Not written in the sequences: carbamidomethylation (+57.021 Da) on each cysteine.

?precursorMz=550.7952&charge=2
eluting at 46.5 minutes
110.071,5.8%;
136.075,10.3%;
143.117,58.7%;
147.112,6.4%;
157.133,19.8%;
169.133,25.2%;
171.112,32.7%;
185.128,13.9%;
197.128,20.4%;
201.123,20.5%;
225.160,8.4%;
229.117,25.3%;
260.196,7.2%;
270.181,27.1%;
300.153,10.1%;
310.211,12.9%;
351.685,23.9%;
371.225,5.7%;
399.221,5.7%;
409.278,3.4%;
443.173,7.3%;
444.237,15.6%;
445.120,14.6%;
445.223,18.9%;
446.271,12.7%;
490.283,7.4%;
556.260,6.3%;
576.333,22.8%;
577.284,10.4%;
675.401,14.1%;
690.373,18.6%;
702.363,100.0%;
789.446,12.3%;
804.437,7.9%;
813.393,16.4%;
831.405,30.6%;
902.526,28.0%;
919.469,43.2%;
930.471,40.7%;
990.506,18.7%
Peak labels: 143.12 is a(2); 147.11 is y(1); 171.11 is b(2); 201.12 is int VE-CO; 229.12 is int VE; 260.20 is y(2); 270.18 is b(3); 351.69 is y(6)²⁺; 371.23 is y(3)-H2O; 399.22 is b(4); 443.17 is int EPDT; 490.28 is y(4); 556.26 is int PDTEI; 702.36 is y(6); 813.39 is y(7)-H2O; 831.41 is y(7); 930.47 is y(8)
Sequence: GIVEPDTEIK
Confidence: very high, 99%
Lower-ranked matches: none close
Elemental formula: C48H81N11O18
Monoisotopic mass: 1099.5761 Da
Mass error: -0.2 ppm
Explained intensity: 53%
Backbone bonds with an ion: 6 of 9

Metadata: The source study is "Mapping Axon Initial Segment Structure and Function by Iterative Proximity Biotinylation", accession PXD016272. Organism(s): Rattus norvegicus. Experimental condition: strain: Sprague-Dawley; material: primary hippocampal neurons; extract: streptavidin pull-down of biotinylated proteins. Protease for the digest: trypsin. Which fragmentation method? HCD.